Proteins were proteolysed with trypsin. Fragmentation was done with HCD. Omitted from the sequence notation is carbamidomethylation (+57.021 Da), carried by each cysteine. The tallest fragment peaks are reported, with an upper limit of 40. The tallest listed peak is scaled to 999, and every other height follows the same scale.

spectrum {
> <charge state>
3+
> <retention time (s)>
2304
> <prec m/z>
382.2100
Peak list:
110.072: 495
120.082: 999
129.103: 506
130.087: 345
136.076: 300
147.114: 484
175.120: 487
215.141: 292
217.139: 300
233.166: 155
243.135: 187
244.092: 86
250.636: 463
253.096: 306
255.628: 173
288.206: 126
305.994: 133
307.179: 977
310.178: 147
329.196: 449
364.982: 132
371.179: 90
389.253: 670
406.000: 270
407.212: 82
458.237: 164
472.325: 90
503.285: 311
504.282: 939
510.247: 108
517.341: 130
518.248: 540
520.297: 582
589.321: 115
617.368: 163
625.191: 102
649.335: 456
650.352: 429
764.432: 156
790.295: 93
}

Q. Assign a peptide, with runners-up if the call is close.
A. HDKFLDTLR (near certain, 99%)

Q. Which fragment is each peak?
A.
y1+	175.120
y2+	288.206
y3+	389.253
y4+	504.282
y5+	617.368
y6+	764.432
b2+	253.096
b4-H2O+	510.247
b4-H2O++	255.628
immonium H	110.072
immonium F	120.082

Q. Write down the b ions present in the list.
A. b2.

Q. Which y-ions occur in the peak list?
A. y1, y2, y3, y4, y5 and y6.

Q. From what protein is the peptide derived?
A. Transformation/transcription domain-associated protein (TRRAP, Q9Y4A5), residues 2595 to 2603.